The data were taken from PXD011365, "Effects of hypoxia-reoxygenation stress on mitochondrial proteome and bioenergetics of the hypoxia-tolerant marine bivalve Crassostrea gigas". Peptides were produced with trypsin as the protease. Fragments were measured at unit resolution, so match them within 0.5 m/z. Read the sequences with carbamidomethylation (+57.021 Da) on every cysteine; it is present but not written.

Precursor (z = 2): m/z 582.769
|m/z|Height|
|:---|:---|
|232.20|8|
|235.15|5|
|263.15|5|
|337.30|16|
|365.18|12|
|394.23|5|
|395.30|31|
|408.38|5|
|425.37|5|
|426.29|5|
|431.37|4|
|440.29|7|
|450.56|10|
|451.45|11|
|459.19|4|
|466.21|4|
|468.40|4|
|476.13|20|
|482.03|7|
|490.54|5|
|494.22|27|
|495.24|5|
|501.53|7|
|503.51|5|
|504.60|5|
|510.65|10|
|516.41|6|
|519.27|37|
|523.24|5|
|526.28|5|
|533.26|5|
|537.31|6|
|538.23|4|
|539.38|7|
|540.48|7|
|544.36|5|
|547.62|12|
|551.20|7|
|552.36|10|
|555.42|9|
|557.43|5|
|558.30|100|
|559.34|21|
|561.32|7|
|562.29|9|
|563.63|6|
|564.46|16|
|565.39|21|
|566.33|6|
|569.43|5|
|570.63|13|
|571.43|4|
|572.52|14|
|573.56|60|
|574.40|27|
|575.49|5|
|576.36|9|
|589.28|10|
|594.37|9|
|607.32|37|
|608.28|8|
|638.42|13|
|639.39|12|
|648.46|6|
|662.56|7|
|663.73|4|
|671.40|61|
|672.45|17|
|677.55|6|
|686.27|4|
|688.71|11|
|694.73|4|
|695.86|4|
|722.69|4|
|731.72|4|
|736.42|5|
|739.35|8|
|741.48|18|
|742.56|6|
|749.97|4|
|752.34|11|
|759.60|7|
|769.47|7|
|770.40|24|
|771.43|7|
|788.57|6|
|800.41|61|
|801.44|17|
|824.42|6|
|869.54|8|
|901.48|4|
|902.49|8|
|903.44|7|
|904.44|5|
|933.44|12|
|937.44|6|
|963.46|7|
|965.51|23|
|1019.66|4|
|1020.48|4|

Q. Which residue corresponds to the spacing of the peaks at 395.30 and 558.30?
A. The difference is 163.00, which corresponds to tyrosine (Y), residue mass 163.06.

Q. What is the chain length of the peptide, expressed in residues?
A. Residues: 10.

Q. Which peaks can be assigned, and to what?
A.
  232.20 y2
  365.18 b4
  395.30 y3
  466.21 a5
  476.13 b5-H2O
  494.22 b5
  495.24 b5 13C
  558.30 y4
  559.34 y4 13C
  573.56 prec-H2O^2+
  589.28 b6-H2O
  607.32 b6
  608.28 b6 13C
  671.40 y5
  672.45 y5 13C
  752.34 b7-H2O
  770.40 b7
  771.43 b7 13C
  800.41 y6
  801.44 y6 13C
  933.44 b8
  963.46 y7

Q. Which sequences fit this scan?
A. SGGYEIYYGR - very high, 99%

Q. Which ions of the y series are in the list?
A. y2, y3, y4, y5, y6 and y7.

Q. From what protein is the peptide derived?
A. DnaJ homolog subfamily C member 10 (A0A8W8L9F9), residues 419 to 428 (not unique: other genes encoding it, 1).